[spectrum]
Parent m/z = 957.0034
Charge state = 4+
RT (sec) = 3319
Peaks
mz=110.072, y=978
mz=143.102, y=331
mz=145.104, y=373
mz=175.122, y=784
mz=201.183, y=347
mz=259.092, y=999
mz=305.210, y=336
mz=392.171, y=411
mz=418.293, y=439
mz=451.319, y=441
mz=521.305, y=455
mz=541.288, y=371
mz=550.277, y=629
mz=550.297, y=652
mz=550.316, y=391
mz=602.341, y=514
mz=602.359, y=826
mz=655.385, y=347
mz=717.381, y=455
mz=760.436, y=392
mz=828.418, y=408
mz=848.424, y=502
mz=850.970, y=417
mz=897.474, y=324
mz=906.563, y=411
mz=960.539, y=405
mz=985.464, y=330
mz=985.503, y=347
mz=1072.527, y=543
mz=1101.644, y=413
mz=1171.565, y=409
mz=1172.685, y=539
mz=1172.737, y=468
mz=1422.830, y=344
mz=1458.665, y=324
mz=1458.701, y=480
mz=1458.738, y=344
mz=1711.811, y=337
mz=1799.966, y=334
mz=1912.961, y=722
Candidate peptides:
- (itraq8)-MNPLISVLHLYDVVNTPGVTADVSHMDTGAVVR	very likely
Mods: an iTRAQ 8-plex tag on the N-terminus | Molecular formula: C161[13C]7H274N45[15N]O51S2 | Theoretical neutral mass: 3823.9908 Da | Share of listed intensity explained: 46% | Backbone bonds with an ion: 15 of 32 | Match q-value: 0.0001 | Source protein: Malate dehydrogenase (Ahy_B05g079758, A0A444ZAV9) | Measured neutral mass: 3823.984 Da | Residues the ladder does not order: M1-N2, P3-L4, I5-S6, V7-L8, Y11-D12, V13-T16, P17-V19, T20-V23, T28-V32
Marked peaks: imm. H = 110.072; y6 = 602.359; y1 = 175.122; b2 = 550.297; y10 = 1072.527; b8 = 1172.685; y8 = 848.424; y14 = 1458.701; y7 = 717.381; b12++ = 850.970; b6 = 960.539; b4 = 760.436; b9++ = 655.385; y9 = 985.503; b10 = 1422.830; y17 = 1711.811; cleaved tag = 305.210

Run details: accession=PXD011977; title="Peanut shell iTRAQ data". Sample from Arachis hypogaea. Sample details: run type: fraction series; material: shell; extract: high-pH reversed-phase peptide fraction; itraq channels: mixed treatment conditions. The proteins were cleaved with trypsin. MS/MS acquired on TripleTOF 5600.